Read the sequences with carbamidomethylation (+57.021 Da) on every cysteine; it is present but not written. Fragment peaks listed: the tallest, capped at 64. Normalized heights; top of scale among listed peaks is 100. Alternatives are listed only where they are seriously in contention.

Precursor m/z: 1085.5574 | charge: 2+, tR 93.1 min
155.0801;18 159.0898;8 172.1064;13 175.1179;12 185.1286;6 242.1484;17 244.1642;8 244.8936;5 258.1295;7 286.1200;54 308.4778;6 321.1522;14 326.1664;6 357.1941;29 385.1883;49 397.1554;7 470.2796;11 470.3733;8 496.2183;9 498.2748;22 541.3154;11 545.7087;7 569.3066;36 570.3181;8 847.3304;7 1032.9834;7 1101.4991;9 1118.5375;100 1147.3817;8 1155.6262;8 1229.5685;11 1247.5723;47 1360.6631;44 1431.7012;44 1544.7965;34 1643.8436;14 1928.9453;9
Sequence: LQPGMVLAIEPMVNMGGSAVR, probable, 90%
PTMs: none | Formula: C93H160N26O27S3 | Calculated mass: 2169.1108 Da | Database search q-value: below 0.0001 | Protein: Methionine aminopeptidase (map, A0A0K2G9K7) | Location: 192-212 | Precursor neutral mass: 2169.100 Da | Order not shown by the fragments: L1-Q2, P3-M5, P11-V20
Fragment annotation:
1118.5375	y11
286.1200	PGM internal
385.1883	PGMV internal
1247.5723	y12
1360.6631	y13
1431.7012	y14
569.3066	PGMVLA internal
1544.7965	y15
498.2748	PGMVL internal
155.0801	PG internal
242.1484	b2
1643.8436	y16
175.1179	y1
1229.5685	y12-H2O
185.1286	LA internal

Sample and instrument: Sample origin: Nitrospira moscoviensis. Experimental condition: run type: fraction series; strain: M-1; genome: NZ_CP011801.1; material: cells; medium: NOB mineral salts medium with nitrite; setting: membrane bioreactor, steady state; extract: soluble protein fraction, high pH reversed-phase fractionated; fraction: high pH fraction 8. Digestion enzyme: trypsin. The spectra were recorded on Q Exactive.